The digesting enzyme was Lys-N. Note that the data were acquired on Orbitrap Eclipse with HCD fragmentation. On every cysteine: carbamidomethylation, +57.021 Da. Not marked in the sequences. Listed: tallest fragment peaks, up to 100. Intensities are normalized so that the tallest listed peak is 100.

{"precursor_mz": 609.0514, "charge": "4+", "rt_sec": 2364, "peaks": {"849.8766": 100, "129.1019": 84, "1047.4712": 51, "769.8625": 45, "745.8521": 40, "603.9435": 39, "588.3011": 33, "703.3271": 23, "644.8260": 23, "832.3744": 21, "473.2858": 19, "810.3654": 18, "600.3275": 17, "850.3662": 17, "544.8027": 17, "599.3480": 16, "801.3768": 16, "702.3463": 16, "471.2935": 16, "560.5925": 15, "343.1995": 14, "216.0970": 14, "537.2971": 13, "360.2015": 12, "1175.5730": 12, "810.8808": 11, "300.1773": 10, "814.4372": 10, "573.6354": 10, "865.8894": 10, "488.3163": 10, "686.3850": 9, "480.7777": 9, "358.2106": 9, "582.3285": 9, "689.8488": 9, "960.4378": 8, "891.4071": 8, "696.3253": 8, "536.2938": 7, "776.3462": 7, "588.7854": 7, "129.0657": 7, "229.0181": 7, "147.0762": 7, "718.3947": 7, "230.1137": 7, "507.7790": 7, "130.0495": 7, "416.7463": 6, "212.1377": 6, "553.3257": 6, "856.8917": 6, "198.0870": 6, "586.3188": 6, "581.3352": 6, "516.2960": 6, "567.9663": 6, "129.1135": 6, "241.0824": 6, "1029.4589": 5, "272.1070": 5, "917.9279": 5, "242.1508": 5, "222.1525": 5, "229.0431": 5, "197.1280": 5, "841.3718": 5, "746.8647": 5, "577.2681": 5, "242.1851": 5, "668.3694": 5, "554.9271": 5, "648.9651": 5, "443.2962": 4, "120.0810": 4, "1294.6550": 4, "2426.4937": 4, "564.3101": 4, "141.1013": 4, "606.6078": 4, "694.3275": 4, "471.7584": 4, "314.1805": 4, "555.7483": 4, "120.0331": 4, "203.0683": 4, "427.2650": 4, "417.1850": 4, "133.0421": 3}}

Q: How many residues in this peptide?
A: A total of 21 residues.

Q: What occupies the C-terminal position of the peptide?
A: A (alanine).

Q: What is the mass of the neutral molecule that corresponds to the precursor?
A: The expression (m/z − 1.00728) × 4 evaluates to 2432.176 Da.

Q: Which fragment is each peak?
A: 129.1135 = R immonium; 212.1377 = b2-H2O; 300.1773 = b5++; 343.1995 = TQI internal; 358.2106 = b3; 360.2015 = y3; 443.2962 = a4; 471.2935 = b4; 473.2858 = y4; 581.3352 = b5-H2O; 582.3285 = b5-NH3; 588.3011 = y5; 599.3480 = b5; 644.8260 = y11++; 668.3694 = b6-H2O; 686.3850 = b6; 702.3463 = y12++; 703.3271 = y6; 745.8521 = y13++; 801.3768 = y14-H2O++; 810.3654 = y14++; 814.4372 = b7; 832.3744 = y7; 865.8894 = y15-NH3++; 917.9279 = y16++; 960.4378 = y8; 1029.4589 = y9-H2O; 1047.4712 = y9; 1175.5730 = y10

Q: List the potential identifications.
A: KTQIQSQESDLKSQEDDLNRA, very high